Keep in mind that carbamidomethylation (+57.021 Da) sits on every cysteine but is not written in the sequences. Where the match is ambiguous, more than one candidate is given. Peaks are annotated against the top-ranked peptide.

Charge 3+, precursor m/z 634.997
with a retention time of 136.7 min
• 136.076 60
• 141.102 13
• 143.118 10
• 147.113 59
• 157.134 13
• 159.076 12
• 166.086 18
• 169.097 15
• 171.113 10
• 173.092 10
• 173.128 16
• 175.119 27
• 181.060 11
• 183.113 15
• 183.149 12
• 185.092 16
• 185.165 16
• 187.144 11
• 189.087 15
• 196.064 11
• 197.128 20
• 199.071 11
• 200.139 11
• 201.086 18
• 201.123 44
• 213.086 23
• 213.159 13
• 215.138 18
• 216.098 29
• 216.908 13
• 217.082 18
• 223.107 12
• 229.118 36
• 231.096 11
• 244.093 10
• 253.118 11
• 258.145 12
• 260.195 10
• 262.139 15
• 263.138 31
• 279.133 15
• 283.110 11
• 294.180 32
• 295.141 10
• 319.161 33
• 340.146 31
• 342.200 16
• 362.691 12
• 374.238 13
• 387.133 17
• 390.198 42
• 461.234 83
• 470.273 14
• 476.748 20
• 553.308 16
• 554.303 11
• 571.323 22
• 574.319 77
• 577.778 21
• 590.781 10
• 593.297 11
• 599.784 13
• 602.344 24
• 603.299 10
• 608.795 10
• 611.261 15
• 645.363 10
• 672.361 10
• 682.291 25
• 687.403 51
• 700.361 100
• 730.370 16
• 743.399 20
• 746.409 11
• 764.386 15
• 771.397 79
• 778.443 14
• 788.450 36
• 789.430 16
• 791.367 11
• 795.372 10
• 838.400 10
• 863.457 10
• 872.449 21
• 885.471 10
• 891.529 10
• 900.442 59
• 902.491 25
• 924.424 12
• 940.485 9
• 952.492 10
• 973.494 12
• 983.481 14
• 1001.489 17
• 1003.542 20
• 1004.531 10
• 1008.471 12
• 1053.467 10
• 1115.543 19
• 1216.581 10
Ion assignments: y1 147.11, y2 262.14, y3 319.16, y4 390.20, y5 461.23, y6 574.32, y7 687.40, y8 788.45, y9 902.49, y10 1003.54, b4 470.27, b5 571.32, b6 700.36, b7 771.40, b8 900.44, b9 1001.49, b11 1216.58, b11++ 608.80, y9-NH3 885.47, b5-H2O 553.31, b9-H2O 983.48, b11-H2O++ 599.78, a7 743.40, a8 872.45, a9 973.49, int. EA-CO 173.09, int. LT-CO 187.14, int. LT-H2O 197.13, int. EA 201.09, int. TE-H2O 213.09, int. LT 215.14, int. TN 216.10, int. TE 231.10, int. AGD 244.09
Possible sequences:
  ARELTEAETNTLLAAGDK [0.99]
Calculated mass: 1901.9694 Da; Explained intensity: 49%; Bond coverage: 14 of 17; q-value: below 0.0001; Organism: Danio rerio; Observed mass: 1901.969 Da

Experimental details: Organism(s): Danio rerio. Experimental condition: material: whole brain homogenate. Protease for the digest: trypsin. Instrument: Q Exactive.